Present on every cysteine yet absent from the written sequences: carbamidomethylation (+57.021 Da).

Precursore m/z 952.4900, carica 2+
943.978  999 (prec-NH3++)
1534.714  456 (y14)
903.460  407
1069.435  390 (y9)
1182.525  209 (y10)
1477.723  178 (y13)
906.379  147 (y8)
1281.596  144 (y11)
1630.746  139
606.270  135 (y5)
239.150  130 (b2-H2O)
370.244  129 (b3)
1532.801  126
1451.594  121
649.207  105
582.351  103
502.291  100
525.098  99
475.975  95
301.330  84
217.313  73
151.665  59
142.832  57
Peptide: QKLGPVVIYGQDAECAR (0.90)
Formula: C82H134N24O26S
Precursor mass error: +1.7 ppm
Matched intensity: 65%
Backbone bonds with an ion: 7 of 16
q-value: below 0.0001
Neutral mass: 1902.965 Da
Stretches of unproven order: Q1-L3, P5-V6, G10-D12, A13-R17

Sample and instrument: Sample organism: Caenorhabditis elegans. The sample: material: whole worms; extract: tryptic digest of worm lysate. The peptides come from proteins digested with trypsin. MS instrument: Q Exactive.